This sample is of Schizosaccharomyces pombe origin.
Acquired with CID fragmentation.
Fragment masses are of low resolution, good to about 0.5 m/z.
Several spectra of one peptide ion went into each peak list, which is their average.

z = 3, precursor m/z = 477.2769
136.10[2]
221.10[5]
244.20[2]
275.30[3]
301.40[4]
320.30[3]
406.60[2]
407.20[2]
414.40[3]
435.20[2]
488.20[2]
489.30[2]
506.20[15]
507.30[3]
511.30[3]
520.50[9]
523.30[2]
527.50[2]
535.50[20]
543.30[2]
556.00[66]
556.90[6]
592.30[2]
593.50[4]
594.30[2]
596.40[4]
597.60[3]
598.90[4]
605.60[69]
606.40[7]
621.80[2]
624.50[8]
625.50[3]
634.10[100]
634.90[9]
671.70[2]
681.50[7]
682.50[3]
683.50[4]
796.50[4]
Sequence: YGVADIRQLIGPK
ID confidence: 0.98
Formula: C65H108N18O18 | Calculated mass: 1428.8089 Da | Explained intensity: 70% | Bond coverage: 9 of 12
Assignments:
136.10[2] (?)
221.10[5] (b2+)
244.20[2] (y2+)
275.30[3] (?)
301.40[4] (?)
320.30[3] (b3+)
406.60[2] (y7++)
407.20[2] (?)
414.40[3] (y4+)
435.20[2] (?)
488.20[2] (?)
489.30[2] (?)
506.20[15] (b5+)
507.30[3] (b5+ iso1)
511.30[3] (?)
520.50[9] (y9++)
523.30[2] (?)
527.50[2] (y5+)
535.50[20] (?)
543.30[2] (?)
556.00[66] (y10++)
556.90[6] (?)
592.30[2] (?)
593.50[4] (?)
594.30[2] (?)
596.40[4] (?)
597.60[3] (?)
598.90[4] (?)
605.60[69] (y11++)
606.40[7] (?)
621.80[2] (?)
624.50[8] (?)
625.50[3] (?)
634.10[100] (y12++)
634.90[9] (?)
671.70[2] (?)
681.50[7] (?)
682.50[3] (?)
683.50[4] (?)
796.50[4] (?)